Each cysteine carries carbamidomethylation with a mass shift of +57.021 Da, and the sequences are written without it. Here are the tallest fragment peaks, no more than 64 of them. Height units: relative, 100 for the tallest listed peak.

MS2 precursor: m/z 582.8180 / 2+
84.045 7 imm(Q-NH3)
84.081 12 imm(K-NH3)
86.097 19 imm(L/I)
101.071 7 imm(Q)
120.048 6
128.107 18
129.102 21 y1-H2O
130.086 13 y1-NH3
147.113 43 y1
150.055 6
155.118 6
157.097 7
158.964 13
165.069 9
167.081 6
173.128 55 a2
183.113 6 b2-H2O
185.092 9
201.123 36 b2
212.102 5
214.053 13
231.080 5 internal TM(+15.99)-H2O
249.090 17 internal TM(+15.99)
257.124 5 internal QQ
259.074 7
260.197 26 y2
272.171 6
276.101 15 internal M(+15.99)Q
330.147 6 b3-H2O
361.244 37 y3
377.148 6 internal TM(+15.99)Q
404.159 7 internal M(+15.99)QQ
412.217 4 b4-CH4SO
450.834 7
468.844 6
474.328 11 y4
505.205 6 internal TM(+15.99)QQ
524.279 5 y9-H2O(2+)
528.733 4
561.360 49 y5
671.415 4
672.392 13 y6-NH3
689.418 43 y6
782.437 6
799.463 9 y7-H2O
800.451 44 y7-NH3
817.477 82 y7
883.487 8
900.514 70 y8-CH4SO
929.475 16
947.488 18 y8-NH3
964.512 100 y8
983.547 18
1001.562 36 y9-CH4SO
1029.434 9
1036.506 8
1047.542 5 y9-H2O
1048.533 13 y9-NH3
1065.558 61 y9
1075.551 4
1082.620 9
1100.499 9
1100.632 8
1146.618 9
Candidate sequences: {"VTM(+15.99)QQSLTLK": "99%"}
Modifications: oxidation on M3
Molecular formula: C49H89N13O17S
Theoretical neutral mass: 1163.6220 Da
Mass error: -0.5 ppm
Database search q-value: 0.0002
Protein's organism: Candidatus Nitrosocaldus
Order not fixed by the main ion series: none

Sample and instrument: The analysed material came from Candidatus Nitrosocaldus cavascurensis. The study investigates the subunit composition of the archaeal ammonia monooxygenase (AMO) complex using blue-native PAGE complexome profiling of membrane protein complexes. This dataset covers the thermophilic ammonia-oxidizing archaeon Nitrosocaldus cavascurensis, grown as a bioreactor batch culture; selected gel bands from one membrane preparation were analysed by mass spectrometry. Experimental condition: material: cell membrane fraction; medium: freshwater medium with 1 mM ammonium chloride and 1 mM pyruvate; setting: bioreactor batch culture at 68 °C, pH 7.0; extract: n-dodecyl-beta-D-maltoside solubilized membrane proteins, blue-native PAGE gel bands. Protease for the digest: trypsin. Measured on Q Exactive HF. Note that fragments of known charge are reported as if singly charged.